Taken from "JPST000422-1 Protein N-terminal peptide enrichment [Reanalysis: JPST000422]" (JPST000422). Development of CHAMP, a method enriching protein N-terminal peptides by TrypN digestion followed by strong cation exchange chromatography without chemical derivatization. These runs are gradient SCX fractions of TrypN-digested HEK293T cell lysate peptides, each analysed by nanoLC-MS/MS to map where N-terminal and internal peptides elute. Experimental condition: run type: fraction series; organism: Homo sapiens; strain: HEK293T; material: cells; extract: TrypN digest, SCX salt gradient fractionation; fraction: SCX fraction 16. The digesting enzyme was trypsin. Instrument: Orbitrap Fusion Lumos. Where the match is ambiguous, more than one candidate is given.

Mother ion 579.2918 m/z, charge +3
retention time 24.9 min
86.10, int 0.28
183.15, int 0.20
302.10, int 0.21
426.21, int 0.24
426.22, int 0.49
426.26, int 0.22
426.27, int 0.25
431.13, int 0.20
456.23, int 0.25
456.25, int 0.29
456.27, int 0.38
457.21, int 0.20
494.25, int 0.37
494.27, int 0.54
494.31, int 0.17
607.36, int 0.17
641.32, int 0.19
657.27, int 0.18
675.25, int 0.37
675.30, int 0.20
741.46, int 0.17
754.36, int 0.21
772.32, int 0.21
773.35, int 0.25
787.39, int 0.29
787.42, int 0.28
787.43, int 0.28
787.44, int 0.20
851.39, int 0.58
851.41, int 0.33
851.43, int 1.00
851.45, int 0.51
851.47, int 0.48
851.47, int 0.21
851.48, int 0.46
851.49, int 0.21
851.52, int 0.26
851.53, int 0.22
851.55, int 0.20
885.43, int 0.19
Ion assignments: y4 494.27, y5 +L 607.36, y6 +M(ox) 754.36, y7 +P 851.43, y7^2 426.22, b6 675.25, b7 +P 772.32, b8 +L 885.43, y7-CH4SO 787.44, b6-H2O 657.27, int DGE 302.10, imm L/I 86.10
Proposed sequence: LMDGEEPLPM(ox)LPSYK
Assignment confidence: very likely, 90%
Not ruled out: none close
Precursor mass error: +18.8 ppm | Explained intensity: 34% | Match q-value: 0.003